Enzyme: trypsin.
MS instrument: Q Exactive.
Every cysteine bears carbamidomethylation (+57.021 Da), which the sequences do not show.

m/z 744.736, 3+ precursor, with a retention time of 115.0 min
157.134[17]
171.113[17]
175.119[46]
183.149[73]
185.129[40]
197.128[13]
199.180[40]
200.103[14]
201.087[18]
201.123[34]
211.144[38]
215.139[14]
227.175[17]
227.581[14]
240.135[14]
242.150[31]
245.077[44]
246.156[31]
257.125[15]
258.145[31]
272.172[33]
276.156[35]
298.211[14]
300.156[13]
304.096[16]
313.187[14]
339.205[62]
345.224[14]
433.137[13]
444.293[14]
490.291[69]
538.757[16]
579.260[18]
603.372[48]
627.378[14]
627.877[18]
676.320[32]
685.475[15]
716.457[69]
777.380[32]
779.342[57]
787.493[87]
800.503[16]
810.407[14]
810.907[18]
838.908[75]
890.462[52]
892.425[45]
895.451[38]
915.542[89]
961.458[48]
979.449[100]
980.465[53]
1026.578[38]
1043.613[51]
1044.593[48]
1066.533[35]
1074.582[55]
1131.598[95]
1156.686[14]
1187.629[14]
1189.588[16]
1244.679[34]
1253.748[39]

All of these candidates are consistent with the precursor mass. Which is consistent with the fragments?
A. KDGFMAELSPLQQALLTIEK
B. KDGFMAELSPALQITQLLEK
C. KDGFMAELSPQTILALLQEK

KDGFMAELSPLQQALLTIEK, listed as A.

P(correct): 99%
Marked peaks: 258.145 [y2-18]; 276.156 [y2]; 298.211 [internal ALL]; 313.187 [internal QAL]; 339.205 [internal PLQ]; 490.291 [y4]; 538.757 [b10^2]; 579.260 [b5]; 603.372 [y5]; 627.378 [y11^2]; 627.877 [y11^2 M+1]; 716.457 [y6]; 779.342 [b7]; 787.493 [y7]; 892.425 [b8]; 979.449 [b9]; 1026.578 [y9-17]; 1043.613 [y9]; 1156.686 [y10]; 1189.588 [b11]; 1253.748 [y11]
Likely also present: YKELQDIIAILGMDELSEDDKLVVAR, 4+, precursor 744.89. Ions: 175.119 [y1]; 246.156 [y2]; 345.224 [y3]; 444.293 [y4]; 685.475 [y6]; 777.380 [b6]; 800.503 [y7]; 890.462 [b7]; 1074.582 [b9]; 1131.598 [y10]; 1244.679 [y11]